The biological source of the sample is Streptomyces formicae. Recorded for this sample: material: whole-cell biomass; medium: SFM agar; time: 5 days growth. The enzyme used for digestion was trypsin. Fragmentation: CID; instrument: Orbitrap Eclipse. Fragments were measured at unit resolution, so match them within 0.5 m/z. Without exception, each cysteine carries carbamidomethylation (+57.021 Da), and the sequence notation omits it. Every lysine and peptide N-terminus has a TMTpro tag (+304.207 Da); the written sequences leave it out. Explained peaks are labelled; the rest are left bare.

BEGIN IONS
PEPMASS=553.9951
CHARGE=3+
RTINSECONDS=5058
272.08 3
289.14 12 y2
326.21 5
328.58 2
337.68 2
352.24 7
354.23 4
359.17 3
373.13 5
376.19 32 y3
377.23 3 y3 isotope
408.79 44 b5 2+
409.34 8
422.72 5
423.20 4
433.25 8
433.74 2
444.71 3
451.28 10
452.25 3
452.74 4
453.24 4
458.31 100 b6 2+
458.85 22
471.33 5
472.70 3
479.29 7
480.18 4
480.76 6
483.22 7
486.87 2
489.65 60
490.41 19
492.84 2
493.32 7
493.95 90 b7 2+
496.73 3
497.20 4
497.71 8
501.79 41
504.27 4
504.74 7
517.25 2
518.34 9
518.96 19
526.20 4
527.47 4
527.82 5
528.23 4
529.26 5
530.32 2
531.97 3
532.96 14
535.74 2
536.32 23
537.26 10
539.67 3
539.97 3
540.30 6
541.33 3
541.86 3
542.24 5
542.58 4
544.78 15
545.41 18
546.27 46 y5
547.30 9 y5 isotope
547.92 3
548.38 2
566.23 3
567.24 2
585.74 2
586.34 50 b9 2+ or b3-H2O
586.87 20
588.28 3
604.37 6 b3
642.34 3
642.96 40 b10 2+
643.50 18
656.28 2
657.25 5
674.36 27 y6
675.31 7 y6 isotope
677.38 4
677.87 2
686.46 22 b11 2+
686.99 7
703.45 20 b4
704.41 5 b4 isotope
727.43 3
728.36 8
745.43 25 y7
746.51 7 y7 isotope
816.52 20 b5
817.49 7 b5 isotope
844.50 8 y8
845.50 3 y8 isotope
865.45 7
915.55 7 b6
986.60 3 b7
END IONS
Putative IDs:
1. EVAVLVAQGLSNR (prob. 0.99)
Elemental formula: C66[13C]7H127N19[15N]2O22; Theoretical neutral mass: 1658.9640 Da; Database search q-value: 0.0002; Protein's organism: Streptomyces formicae; Neutral mass: 1658.963 Da